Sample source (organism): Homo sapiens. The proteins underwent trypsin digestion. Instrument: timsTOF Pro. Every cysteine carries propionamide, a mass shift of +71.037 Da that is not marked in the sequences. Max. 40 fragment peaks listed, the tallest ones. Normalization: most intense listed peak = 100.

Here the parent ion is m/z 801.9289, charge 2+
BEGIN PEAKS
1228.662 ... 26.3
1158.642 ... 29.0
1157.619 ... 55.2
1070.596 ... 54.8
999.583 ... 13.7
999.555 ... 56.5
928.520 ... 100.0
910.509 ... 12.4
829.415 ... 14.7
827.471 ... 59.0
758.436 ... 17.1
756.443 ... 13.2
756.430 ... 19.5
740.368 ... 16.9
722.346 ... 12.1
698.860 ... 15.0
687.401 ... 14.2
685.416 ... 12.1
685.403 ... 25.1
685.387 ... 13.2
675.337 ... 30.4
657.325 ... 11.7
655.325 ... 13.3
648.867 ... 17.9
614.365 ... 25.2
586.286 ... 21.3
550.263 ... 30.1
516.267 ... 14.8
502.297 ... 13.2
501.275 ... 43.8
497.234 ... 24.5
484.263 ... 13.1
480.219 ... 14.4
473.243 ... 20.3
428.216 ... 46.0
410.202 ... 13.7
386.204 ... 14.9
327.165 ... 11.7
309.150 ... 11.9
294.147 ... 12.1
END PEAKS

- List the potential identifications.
  ATTTASAATAAAIGATPR
Probability: 99%
Could also be: -

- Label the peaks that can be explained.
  {"y10+": 928.520, "y9+": 827.471, "y11+": 999.555, "y13+": 1157.619, "y12+": 1070.596, "b5-H2O+": 428.216, "y5+": 501.275, "b8+": 675.337, "y14+": 1228.662, "y6+": 614.365, "y7+": 685.403, "b7-H2O+": 586.286, "y8+": 756.430, "b10-H2O+": 829.415, "y10-H2O+": 910.509, "GATP internal": 327.165, "b8-H2O+": 657.325}

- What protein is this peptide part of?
  Nuclear mitotic apparatus protein 1 (NUMA1, Q14980), residues 2091 to 2108.

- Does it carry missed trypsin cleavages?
  None were missed.

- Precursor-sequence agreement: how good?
  +3.7 ppm, based on a calculated m/z of 801.9259.

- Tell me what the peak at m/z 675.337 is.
  Peak at m/z 675.337, assigned b8+: the first 8 residues (ATTTASAA), charge 1+.